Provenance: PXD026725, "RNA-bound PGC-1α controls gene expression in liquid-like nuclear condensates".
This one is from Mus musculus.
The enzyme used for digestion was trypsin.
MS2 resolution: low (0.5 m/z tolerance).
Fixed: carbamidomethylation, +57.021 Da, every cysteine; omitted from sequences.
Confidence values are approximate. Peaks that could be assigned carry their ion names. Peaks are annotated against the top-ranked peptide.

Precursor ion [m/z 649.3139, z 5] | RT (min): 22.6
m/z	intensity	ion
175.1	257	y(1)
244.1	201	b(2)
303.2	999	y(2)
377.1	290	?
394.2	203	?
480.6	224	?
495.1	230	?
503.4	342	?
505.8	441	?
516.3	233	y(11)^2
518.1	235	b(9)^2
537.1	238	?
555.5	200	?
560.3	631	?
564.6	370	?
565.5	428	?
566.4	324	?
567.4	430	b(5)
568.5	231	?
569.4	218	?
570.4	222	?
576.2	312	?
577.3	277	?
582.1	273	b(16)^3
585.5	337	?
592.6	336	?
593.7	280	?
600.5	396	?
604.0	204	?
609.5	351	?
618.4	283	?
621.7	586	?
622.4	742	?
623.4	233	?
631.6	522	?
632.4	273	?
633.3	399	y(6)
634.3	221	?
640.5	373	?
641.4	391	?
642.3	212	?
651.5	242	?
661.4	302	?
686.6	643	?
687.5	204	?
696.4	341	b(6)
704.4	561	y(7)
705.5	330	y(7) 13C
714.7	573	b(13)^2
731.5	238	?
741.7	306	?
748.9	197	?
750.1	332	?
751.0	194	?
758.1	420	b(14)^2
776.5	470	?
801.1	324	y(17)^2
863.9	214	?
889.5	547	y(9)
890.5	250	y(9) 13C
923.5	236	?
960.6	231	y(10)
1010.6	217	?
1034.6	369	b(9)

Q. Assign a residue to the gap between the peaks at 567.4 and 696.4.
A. The peaks are 129.0 apart, matching glutamate (E) with residue mass 129.0.

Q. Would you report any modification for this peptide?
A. No, none to report.

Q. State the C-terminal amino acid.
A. Arginine, R.

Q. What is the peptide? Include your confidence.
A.
1. NEGHEEKPLPPAQSQTQEGGPAAGKASGADQR	99%

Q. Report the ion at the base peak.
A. You are looking at y(2) at m/z 303.2, which corresponds to the last 2 residues (QR), charge 1+.

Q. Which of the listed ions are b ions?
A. b2, b5, b6, b9, b13, b14 and b16.

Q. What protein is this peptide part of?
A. Microtubule-associated protein 6 (Map6, Q7TSJ2), residues 248 to 279.

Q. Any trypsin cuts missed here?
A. Missed cleavage count: 1; located after K25.